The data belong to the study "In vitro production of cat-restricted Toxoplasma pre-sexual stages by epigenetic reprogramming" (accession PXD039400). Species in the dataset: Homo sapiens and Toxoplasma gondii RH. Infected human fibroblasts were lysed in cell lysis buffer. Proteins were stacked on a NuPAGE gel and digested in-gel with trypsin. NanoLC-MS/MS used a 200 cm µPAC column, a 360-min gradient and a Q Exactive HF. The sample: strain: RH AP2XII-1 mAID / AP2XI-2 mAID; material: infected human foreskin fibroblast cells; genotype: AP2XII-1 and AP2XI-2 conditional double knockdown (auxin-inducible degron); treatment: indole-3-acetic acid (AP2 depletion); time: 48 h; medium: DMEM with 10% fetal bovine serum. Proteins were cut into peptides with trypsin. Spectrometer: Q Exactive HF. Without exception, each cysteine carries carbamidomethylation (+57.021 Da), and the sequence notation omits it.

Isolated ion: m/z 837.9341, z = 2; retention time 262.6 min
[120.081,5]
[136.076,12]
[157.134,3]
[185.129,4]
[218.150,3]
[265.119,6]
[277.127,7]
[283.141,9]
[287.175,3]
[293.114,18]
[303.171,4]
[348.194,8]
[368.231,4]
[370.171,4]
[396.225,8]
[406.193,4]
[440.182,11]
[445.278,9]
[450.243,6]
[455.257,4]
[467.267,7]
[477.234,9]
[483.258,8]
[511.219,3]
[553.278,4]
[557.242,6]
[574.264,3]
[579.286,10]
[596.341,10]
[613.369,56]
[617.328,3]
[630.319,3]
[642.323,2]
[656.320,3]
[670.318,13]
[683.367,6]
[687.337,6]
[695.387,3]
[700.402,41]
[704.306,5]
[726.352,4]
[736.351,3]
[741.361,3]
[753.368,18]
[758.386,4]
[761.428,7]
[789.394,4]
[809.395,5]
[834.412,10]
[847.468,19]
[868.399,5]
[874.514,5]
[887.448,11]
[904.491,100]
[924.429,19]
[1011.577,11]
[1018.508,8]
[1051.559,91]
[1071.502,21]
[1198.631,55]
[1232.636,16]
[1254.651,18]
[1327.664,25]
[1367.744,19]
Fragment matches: 120.081 is imm F; 136.076 is imm Y; 157.134 is a(2)+; 185.129 is b(2)+; 218.150 is y(2)+; 265.119 is internal-YE-CO; 283.141 is internal-PAN; 293.114 is internal-YE; 348.194 is b(3)+; 370.171 is internal-SPAN; 396.225 is internal-PANI; 440.182 is internal-YEF; 445.278 is y(4)+; 477.234 is b(4)+; 596.341 is y(6)-NH3+; 613.369 is y(6)+; 683.367 is y(7)-NH3+; 700.402 is y(7)+; 753.368 is b(6)-H2O+; 847.468 is y(8)+; 904.491 is y(9)+; 1051.559 is y(10)+; 1198.631 is y(11)+; 1327.664 is y(12)+
Peptide candidates: {"ALYEFFGFSPANIAK": "99%"}
Chemical formula: C82H115N17O21; Precursor mass error: +5.0 ppm; Cleavages seen: 10 of 14; Residues whose order the peaks leave open: A1-L2, P10-A11, N12-I13, A14-K15